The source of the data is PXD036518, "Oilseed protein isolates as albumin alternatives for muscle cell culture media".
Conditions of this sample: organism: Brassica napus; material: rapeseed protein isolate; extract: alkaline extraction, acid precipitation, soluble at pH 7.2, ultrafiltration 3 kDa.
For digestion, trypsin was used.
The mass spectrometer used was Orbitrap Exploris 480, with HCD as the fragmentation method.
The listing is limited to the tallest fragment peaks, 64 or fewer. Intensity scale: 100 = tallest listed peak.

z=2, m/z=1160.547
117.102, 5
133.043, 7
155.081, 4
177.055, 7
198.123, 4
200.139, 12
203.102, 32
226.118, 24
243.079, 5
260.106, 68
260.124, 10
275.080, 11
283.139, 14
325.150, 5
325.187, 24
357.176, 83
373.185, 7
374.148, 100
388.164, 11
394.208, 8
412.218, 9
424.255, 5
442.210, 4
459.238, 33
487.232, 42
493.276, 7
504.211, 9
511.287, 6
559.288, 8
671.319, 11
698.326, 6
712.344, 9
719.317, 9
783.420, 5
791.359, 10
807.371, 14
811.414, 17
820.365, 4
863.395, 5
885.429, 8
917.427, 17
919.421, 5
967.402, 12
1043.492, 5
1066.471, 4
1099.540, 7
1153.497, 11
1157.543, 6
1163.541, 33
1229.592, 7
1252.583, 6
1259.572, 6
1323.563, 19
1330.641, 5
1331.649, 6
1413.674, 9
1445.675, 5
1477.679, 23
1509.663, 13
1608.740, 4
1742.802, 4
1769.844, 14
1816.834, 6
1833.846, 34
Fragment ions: y2 +PS (203.102) | y3 +G (260.124) | y4 +P (357.176) | y5 +M[Oxidation] (504.211) | y7 +K[Carboxymethyl]T (791.359) | y8 +Q (919.421) | y10 +PF (1163.541) | y11 +C[Carbamidomethyl] (1323.563) | y13 +SV (1509.663) | y14 +V (1608.740) | y16 +PQ (1833.846) | y16^2+ (917.427) | b2 +VC[Carbamidomethyl] (260.106) | b3 +N (374.148) | b4 +I (487.232) | b6 +PQ (712.344) | b7 +V (811.414) | b10 +SVC[Carbamidomethyl] (1157.543) | y10-64 (1099.540) | y11-64 (1259.572) | y13-64 (1445.675) | y16-64 (1769.844) | y16-17 (1816.834) | y16-64^2+ (885.429) | a4 (459.238) | a7 (783.420) | int. PG (155.081) | int. PQ-28 (198.123) | int. PQ (226.118) | int. C[Carbamidomethyl]N (275.080) | int. NIP (325.187) | int. PFQ (373.185) | int. C[Carbamidomethyl]NI (388.164) | int. PQVS (412.218) | int. PQVSV (511.287) | int. PFQK[Carboxymethyl] (559.288) | int. PQVSVC[Carbamidomethyl] (671.319) | int. PFQK[Carboxymethyl]TM[Oxidation] (807.371) | imm(C(cam)) (133.043)
Proposed peptide: VC[Carbamidomethyl]NIPQVSVC[Carbamidomethyl]PFQK[Carboxymethyl]TM[Oxidation]PGPS (0.75); or another sequence or form (0.25)
Neutral mass: 2319.079 Da